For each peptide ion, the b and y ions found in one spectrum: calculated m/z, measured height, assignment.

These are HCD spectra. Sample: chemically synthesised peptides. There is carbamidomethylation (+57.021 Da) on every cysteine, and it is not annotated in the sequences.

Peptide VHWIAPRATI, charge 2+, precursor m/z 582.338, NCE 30
927.5411 | 1000 (y8+)
237.1346 | 730 (b2+)
741.4617 | 380 (y7+)
532.8036 | 350 (y9++)
423.2139 | 290 (b3+)
628.3777 | 210 (y6+)
557.3406 | 90 (y5+)
536.2980 | 40 (b4+)
607.3351 | 40 (b5+)
132.1019 | 30 (y1+)
516.7905 | 10 (b9++)

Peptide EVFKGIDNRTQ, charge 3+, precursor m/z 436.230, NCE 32
803.4006 | 1000 (y7+)
518.2681 | 920 (y4+)
633.2951 | 890 (y5+)
466.2514 | 330 (y8++)
539.7856 | 190 (y9++)
147.0764 | 180 (y1+)
404.2252 | 170 (y3+)
248.1241 | 130 (y2+)
561.3031 | 90 (b5+)
746.3792 | 90 (y6+)
931.4955 | 50 (y8+)
229.1183 | 30 (b2+)

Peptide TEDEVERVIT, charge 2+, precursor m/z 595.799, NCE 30
231.0975 | 1000 (b2+)
960.4996 | 900 (y8+)
430.1932 | 550 (b7++)
958.4476 | 410 (b8+)
617.3617 | 340 (y5+)
346.1245 | 300 (b3+)
716.4301 | 290 (y6+)
120.0655 | 210 (y1+)
845.4727 | 210 (y7+)
859.3792 | 210 (b7+)
479.7274 | 200 (b8++)
233.1496 | 160 (y2+)
475.1671 | 140 (b4+)
488.3191 | 140 (y4+)
1071.5317 | 110 (b9+)
1089.5422 | 40 (y9+)
574.2355 | 20 (b5+)
536.2695 | 10 (b9++)

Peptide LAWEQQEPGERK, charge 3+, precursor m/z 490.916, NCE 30
586.3307 | 1000 (y5+)
643.8098 | 790 (y10++)
679.3284 | 530 (y11++)
550.7702 | 310 (y9++)
185.1284 | 220 (b2+)
293.6690 | 210 (y5++)
715.3734 | 190 (y6+)
843.4319 | 180 (y7+)
971.4905 | 150 (y8+)
486.2489 | 130 (y8++)
1100.5331 | 100 (y9+)
489.2780 | 80 (y4+)
303.2139 | 70 (y2+)
500.2504 | 50 (b4+)
371.2078 | 30 (b3+)
628.3090 | 30 (b5+)
422.2196 | 20 (y7++)
756.3675 | 20 (b6+)
147.1128 | 10 (y1+)
432.2565 | 10 (y3+)

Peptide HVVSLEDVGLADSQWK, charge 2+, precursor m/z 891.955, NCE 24
1546.7748 | 1000 (y14+)
237.1346 | 820 (b2+)
1447.7063 | 410 (y13+)
1247.5902 | 370 (y11+)
904.4523 | 350 (y8+)
336.2030 | 320 (b3+)
780.3887 | 260 (b7+)
879.4570 | 240 (b8+)
548.2827 | 220 (y4+)
147.1128 | 210 (y1+)
1235.6266 | 170 (b12+)
1003.5208 | 150 (y9+)
1360.6743 | 150 (y12+)
333.1921 | 130 (y2+)
1120.5997 | 120 (b11+)
734.3468 | 100 (y6+)
1049.5626 | 100 (b10+)
1118.5476 | 100 (y10+)
423.2350 | 90 (b4+)
536.3191 | 90 (b5+)
663.3097 | 90 (y5+)
665.3617 | 90 (b6+)

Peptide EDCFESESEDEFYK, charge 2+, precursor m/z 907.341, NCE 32
1133.4634 | 1000 (y9+)
917.3887 | 542 (y7+)
1262.5059 | 521 (y10+)
405.1075 | 458 (b3+)
457.2445 | 365 (y3+)
310.1761 | 333 (y2+)
1046.4313 | 292 (y8+)
1409.5743 | 292 (y11+)
245.0768 | 260 (b2+)
586.2871 | 260 (y4+)
701.3141 | 250 (y5+)
147.1128 | 219 (y1+)
830.3567 | 146 (y6+)
552.1759 | 52 (b4+)

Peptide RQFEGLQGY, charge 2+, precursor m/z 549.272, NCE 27
859.4421 | 1000 (b7+)
731.3835 | 790 (b6+)
239.1026 | 670 (y2+)
182.0812 | 490 (y1+)
618.2994 | 460 (b5+)
916.4636 | 320 (b8+)
561.2780 | 160 (b4+)
458.7354 | 140 (b8++)
367.1612 | 100 (y3+)
366.1954 | 70 (b6++)
432.2354 | 60 (b3+)
285.1670 | 30 (b2+)
309.6534 | 30 (b5++)
430.2247 | 30 (b7++)
281.1426 | 10 (b4++)

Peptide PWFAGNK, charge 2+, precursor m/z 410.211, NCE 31
536.2827 | 1000 (y5+)
147.1128 | 760 (y1+)
284.1393 | 520 (b2+)
389.2143 | 430 (y4+)
318.1772 | 360 (y3+)
261.1557 | 210 (y2+)
431.2078 | 150 (b3+)
502.2449 | 50 (b4+)

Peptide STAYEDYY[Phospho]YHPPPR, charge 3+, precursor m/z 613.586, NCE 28
466.2773 | 1000 (y4+)
644.2634 | 400 (y9++)
790.3163 | 380 (y11++)
708.7847 | 340 (y10++)
825.8348 | 280 (y12++)
189.0870 | 220 (b2+)
586.7499 | 220 (y8++)
369.2245 | 200 (y3+)
766.3995 | 100 (y6+)
260.1241 | 90 (b3+)
603.3362 | 90 (y5+)
1009.4291 | 90 (y7+)
505.2182 | 50 (y7++)
175.1190 | 40 (y1+)
272.1717 | 40 (y2+)
1287.5194 | 40 (y9+)
1172.4924 | 30 (y8+)

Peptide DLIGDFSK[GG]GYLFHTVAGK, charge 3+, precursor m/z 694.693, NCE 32
229.1183 | 1000 (b2+)
870.9388 | 800 (y15++)
1092.5836 | 490 (y10+)
275.1714 | 380 (y3+)
612.3464 | 320 (y6+)
759.4148 | 280 (y7+)
475.2875 | 270 (y5+)
711.3804 | 270 (y12++)
784.9146 | 270 (y13++)
204.1343 | 250 (y2+)
927.4809 | 250 (y16++)
872.4988 | 230 (y8+)
374.2398 | 180 (y4+)
842.4281 | 180 (y14++)
667.8644 | 170 (y11++)
1035.5621 | 110 (y9+)
342.2024 | 100 (b3+)
147.1128 | 90 (y1+)
1334.7216 | 70 (y11+)
306.6768 | 50 (y6++)
546.7955 | 50 (y10++)
380.2110 | 40 (y7++)
1421.7535 | 40 (y12+)
399.2238 | 30 (b4+)
436.7531 | 20 (y8++)
514.2507 | 20 (b5+)
661.3192 | 20 (b6+)
662.3326 | 20 (b11++)
518.2847 | 10 (y9++)
748.3512 | 10 (b7+)
1047.5105 | 10 (b9+)
1210.5739 | 10 (b10+)

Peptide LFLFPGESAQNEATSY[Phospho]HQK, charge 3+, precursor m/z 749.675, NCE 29
863.8571 | 1000 (y15++)
261.1598 | 480 (b2+)
374.2438 | 260 (b3+)
937.3912 | 240 (y16++)
815.3307 | 90 (y14++)
993.9333 | 90 (y17++)
843.3397 | 60 (y6+)
914.3768 | 60 (y7+)
742.2920 | 40 (y5+)
1157.4623 | 40 (y9+)
412.2303 | 30 (y3+)
722.2986 | 30 (y12++)
1043.4193 | 30 (y8+)
275.1714 | 20 (y2+)
521.3123 | 20 (b4+)
1356.5580 | 20 (y11+)
422.1735 | 10 (y6++)
655.2599 | 10 (y4+)
1443.5900 | 10 (y12+)

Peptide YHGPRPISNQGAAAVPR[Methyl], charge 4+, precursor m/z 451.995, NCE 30
527.3300 | 1000 (y5+)
456.2929 | 860 (y4+)
286.1874 | 800 (y2+)
301.1295 | 770 (b2+)
604.3020 | 730 (b11++)
511.7620 | 540 (b9++)
385.2558 | 390 (y3+)
639.8206 | 330 (b12++)
189.1346 | 250 (y1+)
611.3049 | 250 (b5+)
575.7913 | 240 (b10++)
411.2245 | 190 (b7++)
598.3671 | 190 (y6+)
454.7405 | 160 (b8++)
655.3886 | 150 (y7+)
358.1510 | 120 (b3+)
675.3391 | 90 (b13++)
908.4737 | 90 (b8+)
1022.5167 | 80 (b9+)
403.2037 | 70 (b11+++)
341.5104 | 60 (b9+++)
821.4417 | 40 (b7+)
264.1686 | 20 (y5++)
143.5973 | 10 (y2++)
384.1966 | 10 (b10+++)

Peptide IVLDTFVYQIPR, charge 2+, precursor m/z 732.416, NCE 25
213.1598 | 1000 (b2+)
1251.6732 | 1000 (y10+)
676.3777 | 810 (y5+)
775.4461 | 620 (y6+)
1138.5891 | 620 (y9+)
272.1717 | 550 (y2+)
922.5145 | 510 (y7+)
1023.5622 | 390 (y8+)
513.3143 | 210 (y4+)
385.2558 | 200 (y3+)
689.3868 | 150 (b6+)
326.2438 | 140 (b3+)
441.2708 | 130 (b4+)
542.3184 | 120 (b5+)
626.3402 | 100 (y10++)
788.4553 | 100 (b7+)
1079.5771 | 60 (b9+)
1192.6613 | 50 (b10+)
1350.7416 | 50 (y11+)
175.1190 | 30 (y1+)
512.2847 | 30 (y8++)
951.5186 | 30 (b8+)
675.8745 | 20 (y11++)

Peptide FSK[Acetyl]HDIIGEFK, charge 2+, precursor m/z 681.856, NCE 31
294.1812 | 1000 (y2+)
958.4993 | 890 (y8+)
608.3220 | 710 (y10++)
821.4404 | 620 (y7+)
480.2453 | 610 (y4+)
564.8060 | 590 (y9++)
657.2991 | 470 (b5+)
770.3832 | 470 (b6+)
1069.5312 | 440 (b9+)
147.1128 | 400 (y1+)
479.7533 | 330 (y8++)
593.3293 | 330 (y5+)
883.4672 | 330 (b7+)
706.4134 | 260 (y6+)
405.2133 | 210 (b3+)
940.4887 | 190 (b8+)
1128.6047 | 170 (y9+)
542.2722 | 140 (b4+)
1216.5997 | 130 (b10+)
1215.6368 | 70 (y10+)
235.1077 | 60 (b2+)
470.7480 | 40 (b8++)
535.2693 | 30 (b9++)